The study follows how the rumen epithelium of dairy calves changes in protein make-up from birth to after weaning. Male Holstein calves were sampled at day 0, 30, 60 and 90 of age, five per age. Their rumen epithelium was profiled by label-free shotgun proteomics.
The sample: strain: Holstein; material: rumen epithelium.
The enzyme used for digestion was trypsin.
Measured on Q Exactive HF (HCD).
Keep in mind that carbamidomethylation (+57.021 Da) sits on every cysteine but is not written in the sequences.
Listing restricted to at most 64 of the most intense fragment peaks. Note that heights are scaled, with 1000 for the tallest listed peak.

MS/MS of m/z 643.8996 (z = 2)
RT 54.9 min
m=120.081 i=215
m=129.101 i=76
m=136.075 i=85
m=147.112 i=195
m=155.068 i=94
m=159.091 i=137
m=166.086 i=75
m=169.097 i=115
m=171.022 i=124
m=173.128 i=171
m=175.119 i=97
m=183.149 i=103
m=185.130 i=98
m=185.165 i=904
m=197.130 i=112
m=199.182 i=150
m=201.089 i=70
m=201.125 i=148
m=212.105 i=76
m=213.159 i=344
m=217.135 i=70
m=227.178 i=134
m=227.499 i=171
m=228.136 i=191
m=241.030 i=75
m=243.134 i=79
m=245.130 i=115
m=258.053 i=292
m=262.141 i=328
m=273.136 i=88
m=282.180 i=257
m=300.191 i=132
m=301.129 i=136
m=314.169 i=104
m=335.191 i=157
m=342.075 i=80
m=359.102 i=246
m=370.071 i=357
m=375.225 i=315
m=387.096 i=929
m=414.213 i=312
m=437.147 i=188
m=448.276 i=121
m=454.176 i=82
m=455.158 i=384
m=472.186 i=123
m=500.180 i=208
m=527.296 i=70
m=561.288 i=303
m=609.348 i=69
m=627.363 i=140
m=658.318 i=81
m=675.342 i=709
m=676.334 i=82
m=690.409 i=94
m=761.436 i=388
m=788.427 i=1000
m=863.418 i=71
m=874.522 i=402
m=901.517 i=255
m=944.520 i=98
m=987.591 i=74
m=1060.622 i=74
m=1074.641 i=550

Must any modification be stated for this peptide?
No modifications to list.

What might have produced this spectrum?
{"LVSIIAELLSTK": 0.99}

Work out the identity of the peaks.
- 147.112: y1
- 335.191: y3
- 448.276: y4
- 690.409: y6
- 761.436: y7
- 874.522: y8
- 1074.641: y10
- 213.159: b2
- 300.191: b3
- 129.101: y1-H2O
- 282.180: b3-H2O
- 185.165: a2
- 314.169: int(IAE)

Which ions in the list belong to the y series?
y1, y3, y4, y6, y7, y8 and y10.

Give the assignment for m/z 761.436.
The annotation at m/z 761.436 is y7, which stands for the last 7 residues (AELLSTK), charge 1+.

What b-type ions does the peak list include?
b2 and b3.